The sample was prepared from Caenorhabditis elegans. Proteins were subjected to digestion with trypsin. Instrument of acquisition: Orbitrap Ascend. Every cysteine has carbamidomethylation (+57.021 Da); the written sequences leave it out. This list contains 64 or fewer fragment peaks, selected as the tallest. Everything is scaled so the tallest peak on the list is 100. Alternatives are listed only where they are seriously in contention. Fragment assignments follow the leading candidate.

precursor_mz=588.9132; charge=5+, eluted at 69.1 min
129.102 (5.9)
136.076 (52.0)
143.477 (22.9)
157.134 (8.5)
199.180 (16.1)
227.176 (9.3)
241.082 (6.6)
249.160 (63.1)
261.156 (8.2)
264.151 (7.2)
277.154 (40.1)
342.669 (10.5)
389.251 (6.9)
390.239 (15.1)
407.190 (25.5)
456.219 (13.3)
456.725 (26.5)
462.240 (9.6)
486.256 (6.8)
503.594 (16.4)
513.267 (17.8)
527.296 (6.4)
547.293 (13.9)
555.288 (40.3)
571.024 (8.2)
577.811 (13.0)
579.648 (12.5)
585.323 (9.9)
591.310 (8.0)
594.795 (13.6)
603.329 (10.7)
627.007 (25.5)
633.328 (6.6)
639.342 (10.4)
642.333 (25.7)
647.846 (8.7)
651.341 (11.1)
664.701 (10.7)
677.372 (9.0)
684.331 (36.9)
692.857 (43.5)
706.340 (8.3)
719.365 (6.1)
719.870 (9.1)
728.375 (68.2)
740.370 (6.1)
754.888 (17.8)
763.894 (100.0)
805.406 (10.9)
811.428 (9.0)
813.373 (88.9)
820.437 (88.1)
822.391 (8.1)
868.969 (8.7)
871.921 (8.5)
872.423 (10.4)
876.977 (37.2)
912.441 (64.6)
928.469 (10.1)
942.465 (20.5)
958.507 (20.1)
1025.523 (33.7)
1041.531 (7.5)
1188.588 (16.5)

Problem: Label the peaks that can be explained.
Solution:
y1-18 129.102
imm. Y 136.076
internal LL-28 199.180
internal LL 227.176
internal IY-28 249.160
y2 261.156
internal IY 277.154
b6^2+ 342.669
y3 389.251
internal IYL 390.239
b7^2+ 407.190
b4 456.219
b8^2+ 456.725
y12^3+ 462.240
b9^2+ 513.267
a5 527.296
y15^3+ 547.293
b5 555.288
y10^2+ 577.811
y5 591.310
b10^2+ 594.795
y11-18^2+ 633.328
y17^3+ 639.342
y11^2+ 642.333
b11^2+ 651.341
b6 684.331
y12^2+ 692.857
y6 706.340
y13-18^2+ 719.365
y13-18^2+ M+1 719.870
y13^2+ 728.375
y14-18^2+ 754.888
y14^2+ 763.894
y7 805.406
y15-18^2+ 811.428
b7 813.373
y15^2+ 820.437
y16^2+ 876.977
b8 912.441
y8 942.465
y17^2+ 958.507
b9 1025.523
y9 1041.531
b10 1188.588

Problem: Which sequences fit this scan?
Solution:
#1 DRPSVEEVIYLLAATELVHVDSDKNK 99%

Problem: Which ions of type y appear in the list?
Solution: y2, y3, y5, y6, y7, y8, y9, y10, y11, y12, y13, y14, y15, y16 and y17.

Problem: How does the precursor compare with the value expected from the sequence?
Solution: Taking 588.9121 as the calculated m/z, the error equals +1.9 ppm.